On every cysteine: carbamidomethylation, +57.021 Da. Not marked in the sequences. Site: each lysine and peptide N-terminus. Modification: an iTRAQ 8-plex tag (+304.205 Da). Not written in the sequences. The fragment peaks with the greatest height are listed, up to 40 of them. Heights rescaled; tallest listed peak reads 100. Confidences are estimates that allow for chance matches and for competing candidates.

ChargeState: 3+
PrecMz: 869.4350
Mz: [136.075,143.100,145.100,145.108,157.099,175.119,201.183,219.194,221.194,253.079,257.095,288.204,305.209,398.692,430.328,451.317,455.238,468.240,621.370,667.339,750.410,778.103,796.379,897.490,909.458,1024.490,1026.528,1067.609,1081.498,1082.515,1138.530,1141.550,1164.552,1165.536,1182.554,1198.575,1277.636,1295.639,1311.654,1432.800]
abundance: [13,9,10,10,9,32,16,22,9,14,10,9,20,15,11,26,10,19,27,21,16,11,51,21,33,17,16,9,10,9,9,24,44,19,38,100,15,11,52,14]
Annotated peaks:
ion	m/z
y(1)	175.119
y(2)	288.204
y(5)	621.370
y(6)	750.410
y(7)	897.490
y(8)	1026.528
y(9)	1141.550
y(10)	1198.575
y(11)	1311.654
b(1)	468.240
b(3)	667.339
b(4)	796.379
b(5)	909.458
b(6)	1024.490
b(7)	1081.498
b(8)	1182.554
b(9)	1295.639
b(8)-18	1164.552
b(8)-17	1165.536
b(9)-18	1277.636
immonium Y	136.075
cleaved tag	305.209
Rank 1: M(+31.99)AQEIDGTILGDEFEGYILR, 0.90
Elemental formula: C107[13C]7H180N27[15N]O39S | Mass error: -2.2 ppm | Bond coverage: 16 of 19 | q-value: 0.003 | Protein: 40S ribosomal protein S6 (PHATR_18559, B5Y4X4) | Position in protein: 32-51 | Measured neutral mass: 2605.283 Da

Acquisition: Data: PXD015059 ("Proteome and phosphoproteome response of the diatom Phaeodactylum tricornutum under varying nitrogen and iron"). Organism(s): Phaeodactylum tricornutum. Experimental condition: material: cells. Digest: trypsin. These spectra were measured on LTQ Orbitrap Velos.